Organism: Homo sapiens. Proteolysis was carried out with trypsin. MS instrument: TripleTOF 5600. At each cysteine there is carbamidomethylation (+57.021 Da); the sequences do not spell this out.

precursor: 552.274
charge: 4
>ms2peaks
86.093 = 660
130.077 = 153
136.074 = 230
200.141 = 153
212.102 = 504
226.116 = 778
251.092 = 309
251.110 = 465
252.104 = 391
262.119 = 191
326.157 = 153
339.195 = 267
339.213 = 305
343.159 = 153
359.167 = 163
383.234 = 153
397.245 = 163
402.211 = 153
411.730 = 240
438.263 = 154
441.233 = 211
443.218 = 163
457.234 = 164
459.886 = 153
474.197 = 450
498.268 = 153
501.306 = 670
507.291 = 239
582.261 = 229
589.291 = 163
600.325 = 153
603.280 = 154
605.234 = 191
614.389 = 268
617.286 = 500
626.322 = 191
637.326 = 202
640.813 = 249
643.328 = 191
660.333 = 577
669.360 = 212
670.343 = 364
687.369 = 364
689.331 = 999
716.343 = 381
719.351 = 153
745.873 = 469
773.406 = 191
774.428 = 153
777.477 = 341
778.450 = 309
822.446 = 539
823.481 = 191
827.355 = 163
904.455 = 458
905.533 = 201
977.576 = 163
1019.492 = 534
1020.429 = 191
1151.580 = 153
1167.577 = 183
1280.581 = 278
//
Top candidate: DYPQLVLPNFDMLYNHVK
Certainty: 90%
Mods: none
Intensity explained: 39%
Cleavages seen: 8 of 17
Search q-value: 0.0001
Species: Homo sapiens
Precursor neutral mass: 2205.067 Da
Fragment assignments: {"689.331": "y11++", "86.093": "imm. L/I", "660.333": "y5", "1019.492": "y8", "617.286": "b5", "745.873": "y12++", "904.455": "y7", "474.197": "int PNFD", "716.343": "b6", "1280.581": "y10", "640.813": "y10++", "136.074": "imm. Y", "643.328": "y5-NH3", "605.234": "int PNFDM", "359.167": "int PNF", "589.291": "a5", "438.263": "int PQLV", "383.234": "y3", "459.886": "y11+++"}